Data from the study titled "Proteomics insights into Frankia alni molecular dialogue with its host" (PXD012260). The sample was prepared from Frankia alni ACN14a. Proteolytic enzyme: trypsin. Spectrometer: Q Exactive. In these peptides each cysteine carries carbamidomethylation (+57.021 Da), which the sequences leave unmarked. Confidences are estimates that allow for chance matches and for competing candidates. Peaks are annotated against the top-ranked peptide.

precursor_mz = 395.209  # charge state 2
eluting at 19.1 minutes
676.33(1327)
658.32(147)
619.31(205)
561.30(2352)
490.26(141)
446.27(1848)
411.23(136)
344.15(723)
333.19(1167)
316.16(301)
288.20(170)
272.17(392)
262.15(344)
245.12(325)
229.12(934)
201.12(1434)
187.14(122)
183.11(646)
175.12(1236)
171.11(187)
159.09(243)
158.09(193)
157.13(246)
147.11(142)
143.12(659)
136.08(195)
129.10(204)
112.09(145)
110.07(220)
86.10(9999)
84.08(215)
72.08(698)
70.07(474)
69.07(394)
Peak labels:
| m/z | ion |
|---|---|
| 175.12 | y1 |
| 262.15 | y2 |
| 333.19 | y3 |
| 446.27 | y4 |
| 561.30 | y5 |
| 676.33 | y6 |
| 229.12 | b2 |
| 344.15 | b3 |
| 158.09 | y1-17 |
| 245.12 | y2-17 |
| 316.16 | y3-17 |
| 658.32 | y6-18 |
| 201.12 | a2 |
| 86.10 | imm. L/I |
| 112.09 | imm. R-17 |
Sequences that fit: {"IDDLASR": 0.75, "LDDLASR": 0.15, "LDDIASR": 0.05}